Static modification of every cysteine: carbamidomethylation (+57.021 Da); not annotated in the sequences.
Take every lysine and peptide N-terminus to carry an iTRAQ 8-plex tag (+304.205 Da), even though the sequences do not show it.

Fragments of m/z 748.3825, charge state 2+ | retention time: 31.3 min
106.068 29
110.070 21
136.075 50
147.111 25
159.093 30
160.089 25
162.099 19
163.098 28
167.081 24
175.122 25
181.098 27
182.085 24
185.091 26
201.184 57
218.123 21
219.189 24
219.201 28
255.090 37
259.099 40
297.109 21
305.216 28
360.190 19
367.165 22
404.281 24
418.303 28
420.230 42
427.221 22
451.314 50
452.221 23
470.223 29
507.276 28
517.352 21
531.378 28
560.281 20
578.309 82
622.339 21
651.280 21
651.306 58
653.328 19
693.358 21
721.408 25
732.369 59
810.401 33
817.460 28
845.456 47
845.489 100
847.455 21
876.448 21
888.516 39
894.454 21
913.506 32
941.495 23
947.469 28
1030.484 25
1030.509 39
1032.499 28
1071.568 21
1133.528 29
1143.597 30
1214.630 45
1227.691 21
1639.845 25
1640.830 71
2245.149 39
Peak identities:
y1 182.085
y2 297.109
y6 651.306
b2 507.276
b3 578.309
b5 732.369
b6 845.456
imm Y 136.075
tag ion 305.216
Best match: DSAPGLPSIGDY
Confidence: near certain
Mods: only the fixed ones
Calculated monoisotopic mass: 1494.7509 Da
Error: -0.3 ppm
Intensity explained: 19%
Order taken from the database: D1-S2, P4-G5, P7-G10

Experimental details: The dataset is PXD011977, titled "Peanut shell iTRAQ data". The biological material was derived from Arachis hypogaea. Conditions of this sample: run type: fraction series; material: shell; extract: high-pH reversed-phase peptide fraction; itraq channels: mixed treatment conditions. The digesting enzyme was trypsin. Source instrument: TripleTOF 5600.